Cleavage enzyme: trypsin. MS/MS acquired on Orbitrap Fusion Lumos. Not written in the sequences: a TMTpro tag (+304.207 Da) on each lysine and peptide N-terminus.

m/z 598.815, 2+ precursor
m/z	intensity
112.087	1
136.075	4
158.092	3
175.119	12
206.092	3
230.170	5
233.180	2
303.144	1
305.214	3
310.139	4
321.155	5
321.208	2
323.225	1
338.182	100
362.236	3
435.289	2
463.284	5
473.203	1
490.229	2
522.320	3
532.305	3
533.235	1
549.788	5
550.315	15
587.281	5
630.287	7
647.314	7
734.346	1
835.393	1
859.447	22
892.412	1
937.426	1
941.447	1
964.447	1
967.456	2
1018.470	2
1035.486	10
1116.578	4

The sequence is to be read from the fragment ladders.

Precursor m/z 598.815, charge 2+, neutral mass 1195.615 Da.

y series read C-terminus first; origin at water plus a proton (19.018):
y1 175.119: +156.101 = R
y2 338.182: +163.063 = Y
y ion 647.314: +309.132 = unidentified residues
y ion 734.346: +87.032 = S
y ion 835.393: +101.047 = T
Difference between MH+ and the last y ion: 361.23 = G with the terminal +304.21

b ladder, read from the N-terminal end, beginning with a proton (1.007):
b1 362.236: +361.229 = G with the terminal +304.21
b2 463.284: +101.048 = T
b3 550.315: +87.031 = S
b ion 859.447: +309.132 = unidentified residues
From the last b ion to the whole peptide (MH+, less water): 319.17 = possibly R + Y

Combined: GTS[309.132 Da]YR. These steps give only the mass of each gap.

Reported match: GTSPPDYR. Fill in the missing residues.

309.132: PPD, 309.132 by calculation
Whole peptide: calculated 1195.616 Da, measured 1195.615.

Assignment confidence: 99%
Explained peaks: Imm-R-NH3 = 112.09; Imm-Y = 136.08; y1-NH3 = 158.09; y1 = 175.12; tag ion = 305.21; internal PPD = 310.14; y2-NH3 = 321.16; y2 = 338.18; b1 = 362.24; a2 = 435.29; b2 = 463.28; internal PPDY = 473.20; a3 = 522.32; b3-H2O = 532.31; y4-NH3 = 533.24; b3 = 550.32; y5-NH3 = 630.29; y5 = 647.31; y6 = 734.35; y7 = 835.39; b6 = 859.45